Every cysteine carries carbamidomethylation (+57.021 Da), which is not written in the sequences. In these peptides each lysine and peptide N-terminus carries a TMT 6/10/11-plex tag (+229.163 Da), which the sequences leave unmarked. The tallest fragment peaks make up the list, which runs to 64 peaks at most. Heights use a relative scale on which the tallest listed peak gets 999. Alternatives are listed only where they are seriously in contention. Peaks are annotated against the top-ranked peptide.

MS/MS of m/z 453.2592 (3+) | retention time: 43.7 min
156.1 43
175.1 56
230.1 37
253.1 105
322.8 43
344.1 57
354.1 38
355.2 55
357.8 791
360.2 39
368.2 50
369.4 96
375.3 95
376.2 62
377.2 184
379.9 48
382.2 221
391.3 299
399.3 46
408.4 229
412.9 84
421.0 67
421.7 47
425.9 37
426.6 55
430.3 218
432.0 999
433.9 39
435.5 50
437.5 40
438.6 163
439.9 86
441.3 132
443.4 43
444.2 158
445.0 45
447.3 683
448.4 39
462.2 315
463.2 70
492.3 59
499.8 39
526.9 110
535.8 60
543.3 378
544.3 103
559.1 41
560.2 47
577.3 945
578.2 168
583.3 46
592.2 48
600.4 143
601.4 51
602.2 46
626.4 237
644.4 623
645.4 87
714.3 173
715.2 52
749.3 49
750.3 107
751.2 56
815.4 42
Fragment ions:
m/z 175.1: y1+
m/z 375.3: y3+
m/z 462.2: y4+
m/z 577.3: y5+
m/z 714.3: y6+
m/z 357.8: y6++
m/z 815.4: y7+
m/z 408.4: y7++
m/z 430.3: b2+
m/z 543.3: b3+
m/z 644.4: b4+
m/z 391.3: b5++
m/z 492.3: b7++
m/z 535.8: b8++
m/z 444.2: y4-H2O+
m/z 626.4: b4-H2O+
m/z 382.2: b5-H2O++
m/z 526.9: b8-H2O++
m/z 447.3: prec-H2O+++
m/z 445.0: y4-H2O+ M+1
m/z 463.2: y4+ M+1
m/z 544.3: b3+ M+1
m/z 578.2: y5+ M+1
m/z 645.4: b4+ M+1
m/z 715.2: y6+ M+1
Possible sequences: {"SILTHDSSIR": "almost certain"}
Monoisotopic mass: 1356.7564 Da | Explained intensity: 64% | Bond coverage: 8 of 9 | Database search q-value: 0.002 | Organism: Homo sapiens | Order not fixed by the main ion series: S1-I2

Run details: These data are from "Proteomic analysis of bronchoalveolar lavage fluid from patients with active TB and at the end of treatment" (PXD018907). The origin of the sample is Homo sapiens. Conditions of this sample: material: bronchoalveolar lavage fluid supernatant; mixed groups: active TB pretreatment and end of treatment in one TMT set; extract: albumin and IgG depleted, C18 StageTip fractionated peptides; fraction: fraction 4. The protease used was trypsin. Fragmentation was carried out by CID, with Orbitrap Fusion Lumos as the instrument. Fragment tolerance: 0.5 m/z.